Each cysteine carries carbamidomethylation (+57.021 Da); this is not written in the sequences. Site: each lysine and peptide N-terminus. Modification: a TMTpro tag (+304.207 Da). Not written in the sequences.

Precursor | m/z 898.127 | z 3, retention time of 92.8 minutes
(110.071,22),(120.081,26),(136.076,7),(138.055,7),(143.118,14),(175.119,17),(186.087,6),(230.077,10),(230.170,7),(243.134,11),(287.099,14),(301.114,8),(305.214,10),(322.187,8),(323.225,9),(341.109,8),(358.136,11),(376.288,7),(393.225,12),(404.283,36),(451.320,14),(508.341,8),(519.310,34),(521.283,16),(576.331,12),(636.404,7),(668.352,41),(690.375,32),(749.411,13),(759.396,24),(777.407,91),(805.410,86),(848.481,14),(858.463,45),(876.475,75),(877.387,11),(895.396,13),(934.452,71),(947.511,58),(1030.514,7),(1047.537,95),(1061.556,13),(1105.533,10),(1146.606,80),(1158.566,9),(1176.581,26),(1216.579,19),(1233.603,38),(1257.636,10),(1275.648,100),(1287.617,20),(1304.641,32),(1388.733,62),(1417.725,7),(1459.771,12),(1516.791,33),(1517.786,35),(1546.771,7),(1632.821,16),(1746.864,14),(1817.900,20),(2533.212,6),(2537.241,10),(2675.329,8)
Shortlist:
1. VN[Deamidated]GNSVANDGALEVLEHFQAFR [very high]
Modified residues: deamidation on N2
Monoisotopic mass: 2691.3577 Da
Share of listed intensity explained: 88%
Cleavages seen: 21 of 21
Observed mass: 2691.359 Da
Interpreted peaks: 110.071 [immonium H] | 120.081 [immonium F] | 175.119 [y1] | 186.087 [internal AN] | 230.077 [internal ND] | 243.134 [internal LE] | 287.099 [internal N[Deamidated]GN] | 301.114 [internal AND] | 305.214 [tag ion] | 322.187 [y2] | 358.136 [internal ANDG] | 376.288 [a1] | 393.225 [y3] | 404.283 [b1] | 519.310 [b2] | 521.283 [y4] | 576.331 [b3] | 668.352 [y5] | 690.375 [b4] | 749.411 [a5] | 759.396 [b5-18] | 777.407 [b5] | 805.410 [y6] | 848.481 [a6] | 858.463 [b6-18] | 876.475 [b6] | 934.452 [y7] | 947.511 [b7] | 1030.514 [y8-17] | 1047.537 [y8] | 1061.556 [b8] | 1146.606 [y9] | 1158.566 [b9-18] | 1176.581 [b9] | 1216.579 [b10-17] | 1233.603 [b10] | 1257.636 [y10-18] | 1275.648 [y10] | 1287.617 [b11-17] | 1304.641 [b11] | 1388.733 [y11] | 1417.725 [b12] | 1459.771 [y12] | 1516.791 [y13] | 1517.786 [y13 isotope] | 1546.771 [b13]

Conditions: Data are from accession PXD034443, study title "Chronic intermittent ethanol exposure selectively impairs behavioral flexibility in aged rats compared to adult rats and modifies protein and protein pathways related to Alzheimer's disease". Organism: Rattus norvegicus. Experimental condition: material: hippocampus; time: young adult (8 weeks old at start); tmt mix: ethanol gavage and water gavage rats; fraction: 22. Cleavage enzyme: trypsin. Note that the instrument was Q Exactive HF.